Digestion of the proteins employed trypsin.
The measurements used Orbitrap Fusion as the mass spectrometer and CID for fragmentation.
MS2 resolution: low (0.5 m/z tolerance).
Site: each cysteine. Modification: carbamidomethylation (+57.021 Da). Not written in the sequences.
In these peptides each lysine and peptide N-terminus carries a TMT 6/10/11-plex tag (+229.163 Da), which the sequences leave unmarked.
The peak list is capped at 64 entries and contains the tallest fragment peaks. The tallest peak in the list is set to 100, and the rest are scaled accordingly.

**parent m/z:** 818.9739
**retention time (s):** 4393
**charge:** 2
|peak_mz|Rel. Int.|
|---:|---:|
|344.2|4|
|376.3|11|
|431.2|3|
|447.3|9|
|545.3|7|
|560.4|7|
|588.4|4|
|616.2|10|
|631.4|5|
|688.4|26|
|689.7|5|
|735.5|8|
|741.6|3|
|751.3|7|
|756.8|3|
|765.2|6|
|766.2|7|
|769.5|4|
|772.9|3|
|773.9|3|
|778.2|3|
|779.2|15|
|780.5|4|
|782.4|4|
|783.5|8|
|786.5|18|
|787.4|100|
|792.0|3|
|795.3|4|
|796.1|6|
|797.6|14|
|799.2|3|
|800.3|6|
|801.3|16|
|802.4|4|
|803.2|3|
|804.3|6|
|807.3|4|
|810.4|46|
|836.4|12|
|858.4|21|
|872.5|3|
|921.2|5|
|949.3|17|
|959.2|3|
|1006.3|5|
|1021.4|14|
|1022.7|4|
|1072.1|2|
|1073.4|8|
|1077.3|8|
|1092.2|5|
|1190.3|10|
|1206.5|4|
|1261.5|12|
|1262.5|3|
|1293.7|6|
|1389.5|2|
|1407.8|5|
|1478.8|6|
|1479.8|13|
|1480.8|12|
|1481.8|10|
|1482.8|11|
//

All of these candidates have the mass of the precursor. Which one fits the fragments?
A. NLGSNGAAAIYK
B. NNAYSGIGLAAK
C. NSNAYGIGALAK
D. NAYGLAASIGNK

C
b and y ions with a match: 5 for A, 14 for B, 22 for C and 4 for D.

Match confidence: 99%
Assigned peaks: 344.2: b_1; 376.3: y_1; 431.2: b_2; 447.3: y_2; 545.3: b_3; 560.4: y_3; 616.2: b_4; 631.4: y_4; 688.4: y_5; 751.3: a_5; 779.2: b_5; 801.3: y_6; 802.4: y_6 M+1; 836.4: b_6; 858.4: y_7; 949.3: b_7; 1006.3: b_8; 1021.4: y_8; 1077.3: b_9; 1190.3: b_10; 1206.5: y_10; 1261.5: b_11; 1262.5: b_11 M+1; 1293.7: y_11